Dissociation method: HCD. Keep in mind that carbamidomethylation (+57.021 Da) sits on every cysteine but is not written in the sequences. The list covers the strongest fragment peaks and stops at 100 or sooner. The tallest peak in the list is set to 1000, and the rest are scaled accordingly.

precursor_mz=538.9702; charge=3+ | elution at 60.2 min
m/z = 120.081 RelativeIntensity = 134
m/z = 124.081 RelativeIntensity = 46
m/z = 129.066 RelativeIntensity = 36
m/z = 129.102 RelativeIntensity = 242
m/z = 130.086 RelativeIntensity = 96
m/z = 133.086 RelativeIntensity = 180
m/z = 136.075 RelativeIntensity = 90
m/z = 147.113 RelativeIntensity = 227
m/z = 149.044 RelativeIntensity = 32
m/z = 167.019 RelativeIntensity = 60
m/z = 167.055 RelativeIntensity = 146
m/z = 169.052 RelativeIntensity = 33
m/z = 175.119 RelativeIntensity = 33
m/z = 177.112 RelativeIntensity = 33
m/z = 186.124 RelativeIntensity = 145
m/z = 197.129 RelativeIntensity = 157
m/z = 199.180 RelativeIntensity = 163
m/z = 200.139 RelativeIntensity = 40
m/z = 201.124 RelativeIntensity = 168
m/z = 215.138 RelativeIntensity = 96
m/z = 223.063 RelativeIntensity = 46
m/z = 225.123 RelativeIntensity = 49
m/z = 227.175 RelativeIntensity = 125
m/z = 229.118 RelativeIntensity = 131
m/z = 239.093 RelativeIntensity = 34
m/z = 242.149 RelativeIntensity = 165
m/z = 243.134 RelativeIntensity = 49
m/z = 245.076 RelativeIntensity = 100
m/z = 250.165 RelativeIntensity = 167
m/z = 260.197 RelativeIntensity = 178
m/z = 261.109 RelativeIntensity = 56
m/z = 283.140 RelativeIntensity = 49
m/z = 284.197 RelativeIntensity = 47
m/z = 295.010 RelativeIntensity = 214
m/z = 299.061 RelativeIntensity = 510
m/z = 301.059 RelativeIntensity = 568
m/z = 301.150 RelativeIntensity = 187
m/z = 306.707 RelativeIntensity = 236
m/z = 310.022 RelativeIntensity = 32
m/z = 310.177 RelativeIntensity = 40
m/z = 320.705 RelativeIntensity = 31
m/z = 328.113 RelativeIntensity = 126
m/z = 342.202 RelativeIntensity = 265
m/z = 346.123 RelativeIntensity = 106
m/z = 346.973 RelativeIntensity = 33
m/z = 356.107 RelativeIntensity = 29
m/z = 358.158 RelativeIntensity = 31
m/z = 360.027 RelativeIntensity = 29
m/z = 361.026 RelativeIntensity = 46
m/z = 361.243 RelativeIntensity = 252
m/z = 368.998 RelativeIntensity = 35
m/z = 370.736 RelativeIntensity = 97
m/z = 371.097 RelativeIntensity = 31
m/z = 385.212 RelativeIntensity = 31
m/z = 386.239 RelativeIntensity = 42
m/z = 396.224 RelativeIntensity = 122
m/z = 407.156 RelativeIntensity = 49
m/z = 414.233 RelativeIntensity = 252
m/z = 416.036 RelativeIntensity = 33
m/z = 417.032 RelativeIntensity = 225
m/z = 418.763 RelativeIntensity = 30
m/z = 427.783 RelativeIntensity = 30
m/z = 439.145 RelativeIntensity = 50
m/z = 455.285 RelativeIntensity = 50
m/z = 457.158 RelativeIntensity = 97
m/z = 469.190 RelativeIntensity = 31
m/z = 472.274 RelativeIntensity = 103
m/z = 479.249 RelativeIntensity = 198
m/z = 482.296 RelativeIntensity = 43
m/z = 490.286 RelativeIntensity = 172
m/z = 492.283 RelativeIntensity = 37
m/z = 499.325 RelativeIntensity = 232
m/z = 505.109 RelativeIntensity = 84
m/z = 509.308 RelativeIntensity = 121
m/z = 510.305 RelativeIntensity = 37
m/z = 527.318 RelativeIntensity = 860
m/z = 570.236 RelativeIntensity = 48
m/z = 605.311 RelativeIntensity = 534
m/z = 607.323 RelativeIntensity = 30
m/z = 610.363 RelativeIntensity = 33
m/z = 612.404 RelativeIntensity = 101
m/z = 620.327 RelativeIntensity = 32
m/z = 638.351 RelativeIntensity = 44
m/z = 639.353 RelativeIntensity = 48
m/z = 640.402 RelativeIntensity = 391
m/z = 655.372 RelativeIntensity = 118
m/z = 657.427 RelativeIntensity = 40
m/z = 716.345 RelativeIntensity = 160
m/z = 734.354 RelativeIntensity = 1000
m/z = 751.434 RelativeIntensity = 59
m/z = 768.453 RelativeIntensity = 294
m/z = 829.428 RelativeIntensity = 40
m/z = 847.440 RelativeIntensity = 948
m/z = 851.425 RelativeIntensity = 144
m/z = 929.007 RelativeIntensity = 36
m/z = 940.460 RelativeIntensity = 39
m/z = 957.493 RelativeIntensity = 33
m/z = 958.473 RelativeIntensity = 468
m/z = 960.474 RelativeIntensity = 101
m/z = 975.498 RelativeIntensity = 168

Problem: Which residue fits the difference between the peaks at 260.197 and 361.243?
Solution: The residue mass of threonine (T) is 101.048, which matches the gap of 101.046.

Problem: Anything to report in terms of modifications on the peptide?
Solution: No, none.

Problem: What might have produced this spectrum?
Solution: GKDLLLQLEDETLK
Reliability: 99%
Next best: -

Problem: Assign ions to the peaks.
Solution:
- 129.102: y1-H2O
- 130.086: y1-NH3
- 147.113: y1
- 186.124: b2
- 197.129: internal-TL-H2O
- 199.180: internal-LL-CO
- 201.124: internal-DL-CO
- 215.138: internal-TL
- 225.123: internal-LE-H2O
- 227.175: internal-LL
- 229.118: internal-DL
- 242.149: internal-LQ
- 243.134: internal-LE
- 245.076: internal-ED
- 260.197: y2
- 283.140: b3-H2O
- 301.150: b3
- 320.705: b6++
- 328.113: internal-DET-H2O
- 342.202: internal-DLL
- 346.123: internal-DET
- 358.158: internal-LED
- 361.243: y3
- 386.239: a4
- 396.224: b4-H2O
- 414.233: b4
- 455.285: internal-DLLL
- 472.274: y4-H2O
- 479.249: y8-H2O++
- 490.286: y4
- 499.325: a5
- 509.308: b5-H2O
- 527.318: b5
- 605.311: y5
- 612.404: a6
- 640.402: b6
- 716.345: y6-H2O
- 734.354: y6
- 751.434: b7-NH3
- 768.453: b7
- 829.428: y7-H2O
- 847.440: y7
- 957.493: y8-H2O
- 958.473: y8-NH3
- 975.498: y8